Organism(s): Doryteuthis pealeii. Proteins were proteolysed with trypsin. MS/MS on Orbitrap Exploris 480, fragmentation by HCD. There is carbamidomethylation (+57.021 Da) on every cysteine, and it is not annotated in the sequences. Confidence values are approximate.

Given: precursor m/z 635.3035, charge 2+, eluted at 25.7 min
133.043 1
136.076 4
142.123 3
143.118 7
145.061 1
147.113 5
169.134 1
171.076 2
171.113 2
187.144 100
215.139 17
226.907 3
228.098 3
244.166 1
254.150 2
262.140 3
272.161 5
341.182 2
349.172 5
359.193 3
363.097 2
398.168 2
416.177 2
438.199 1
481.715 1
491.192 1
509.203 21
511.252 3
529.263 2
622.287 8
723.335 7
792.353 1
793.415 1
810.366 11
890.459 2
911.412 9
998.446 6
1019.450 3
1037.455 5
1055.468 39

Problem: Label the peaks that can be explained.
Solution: 147.113 y1+ | 262.140 y2+ | 349.172 y3+ | 509.203 y4+ | 622.287 y5+ | 723.335 y6+ | 810.366 y7+ | 911.412 y8+ | 998.446 y9+ | 1055.468 y10+ | 215.139 b2+ | 272.161 b3+ | 359.193 b4+ | 491.192 y4-H2O+ | 792.353 y7-H2O+ | 1037.455 y10-H2O+ | 254.150 b3-H2O+ | 341.182 b4-H2O+ | 529.263 b6-H2O+ | 187.144 a2+ | 244.166 a3+ | 143.118 int. LG-CO | 145.061 int. GS | 171.113 int. LG | 363.097 int. CSD | 133.043 C(cam) immonium

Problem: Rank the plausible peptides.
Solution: TLGSTSTICSDK, probability 0.99

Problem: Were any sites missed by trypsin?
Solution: The peptide contains none.

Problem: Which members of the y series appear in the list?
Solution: y1, y2, y3, y4, y5, y6, y7, y8, y9 and y10.

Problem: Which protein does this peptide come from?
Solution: Sodium/potassium-transporting ATPase subunit alpha (A4LAB2), residues 371 to 382.